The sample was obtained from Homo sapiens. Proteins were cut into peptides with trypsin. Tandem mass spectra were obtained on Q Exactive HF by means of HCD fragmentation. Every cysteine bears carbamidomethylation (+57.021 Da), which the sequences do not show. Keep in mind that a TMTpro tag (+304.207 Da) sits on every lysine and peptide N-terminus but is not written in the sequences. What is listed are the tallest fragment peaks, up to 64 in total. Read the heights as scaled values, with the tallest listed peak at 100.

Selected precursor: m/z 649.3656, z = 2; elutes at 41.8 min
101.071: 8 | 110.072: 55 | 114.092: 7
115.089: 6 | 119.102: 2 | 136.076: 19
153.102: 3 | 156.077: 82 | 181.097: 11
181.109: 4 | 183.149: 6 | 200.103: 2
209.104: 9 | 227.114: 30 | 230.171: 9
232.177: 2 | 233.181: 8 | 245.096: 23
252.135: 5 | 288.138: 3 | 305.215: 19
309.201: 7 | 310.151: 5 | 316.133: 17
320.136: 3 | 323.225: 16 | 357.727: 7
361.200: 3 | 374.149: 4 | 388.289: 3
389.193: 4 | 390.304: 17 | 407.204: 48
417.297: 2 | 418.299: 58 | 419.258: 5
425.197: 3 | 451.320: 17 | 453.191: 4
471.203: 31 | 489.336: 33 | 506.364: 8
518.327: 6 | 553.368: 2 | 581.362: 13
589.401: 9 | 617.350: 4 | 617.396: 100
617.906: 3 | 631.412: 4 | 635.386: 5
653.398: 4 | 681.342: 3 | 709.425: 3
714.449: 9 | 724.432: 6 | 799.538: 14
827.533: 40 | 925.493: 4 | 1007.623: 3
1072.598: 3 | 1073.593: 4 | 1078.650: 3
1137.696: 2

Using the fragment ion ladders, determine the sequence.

At charge 2+, a precursor m/z of 649.3656 gives a neutral mass of 1296.717 Da.

Start at 19.018 (water plus a proton) and follow the y series from the C-terminus:
y1 156.077: +137.059 = H
y2 227.114: +71.037 = A
y3 374.149: +147.035 = M(+15.99)
y4 471.203: +97.054 = P
y6 681.342: +210.139 = a gap (could be L/I + P, in either order)
Difference between MH+ and the last y ion: 616.38 = a stretch that the mass alone does not identify

For the b series, read from the N-terminus and start from a proton (1.007):
b1 418.299: +417.292 = L/I with the terminal +304.21
b2 489.336: +71.037 = A
b3 617.396: +128.060 = Q
b4 714.449: +97.053 = P
b5 827.533: +113.084 = L/I

The matching peptide is LAQPLPM[Oxidation]AH; 1296.718 Da is its calculated mass. The ladders do not distinguish L from I.

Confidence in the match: near certain
Assigned peaks:
  156.077 y1
  227.114 y2
  374.149 y3
  471.203 y4
  681.342 y6
  418.299 b1
  489.336 b2
  617.396 b3
  714.449 b4
  827.533 b5
  209.104 y2-H2O
  310.151 y3-CH4SO
  407.204 y4-CH4SO
  453.191 y4-H2O
  1007.623 b7-CH4SO
  390.304 a1
  589.401 a3
  799.538 a5
  200.103 internal-AQ
  245.096 internal-PM[Oxidation]
  316.133 internal-PM[Oxidation]A
  101.071 Q immonium
  110.072 H immonium
  305.215 whole tag